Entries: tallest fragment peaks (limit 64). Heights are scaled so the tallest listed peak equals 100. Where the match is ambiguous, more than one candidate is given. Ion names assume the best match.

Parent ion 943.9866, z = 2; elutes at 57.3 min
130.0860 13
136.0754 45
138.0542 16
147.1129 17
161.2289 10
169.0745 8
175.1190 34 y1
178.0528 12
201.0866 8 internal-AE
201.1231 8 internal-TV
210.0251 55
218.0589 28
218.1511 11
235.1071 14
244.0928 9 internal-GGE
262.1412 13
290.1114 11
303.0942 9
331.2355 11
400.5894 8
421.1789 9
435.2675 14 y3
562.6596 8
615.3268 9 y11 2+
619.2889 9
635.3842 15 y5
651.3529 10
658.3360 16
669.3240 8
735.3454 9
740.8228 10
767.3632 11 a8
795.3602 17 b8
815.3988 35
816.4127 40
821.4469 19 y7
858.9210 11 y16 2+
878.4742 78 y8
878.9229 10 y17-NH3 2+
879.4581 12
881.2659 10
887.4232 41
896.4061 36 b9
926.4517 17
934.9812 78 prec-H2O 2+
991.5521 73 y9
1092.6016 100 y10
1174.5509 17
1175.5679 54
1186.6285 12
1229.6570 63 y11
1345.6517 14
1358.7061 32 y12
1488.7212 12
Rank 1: IGTGAEEHTLGGETVLFR
Match confidence: 99%
Chemical formula: C82H131N23O28
Precursor error: +2.8 ppm
Bonds covered: 10 of 17
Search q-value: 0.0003

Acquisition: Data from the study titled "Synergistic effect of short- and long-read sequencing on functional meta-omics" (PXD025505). Sample details: organism: human gut metagenome; material: feces; clinical group: healthy; extract: protein fraction from sequential DNA/RNA/protein extraction, in-gel tryptic digest. Digestion was done with trypsin. MS/MS acquired on Q Exactive HF.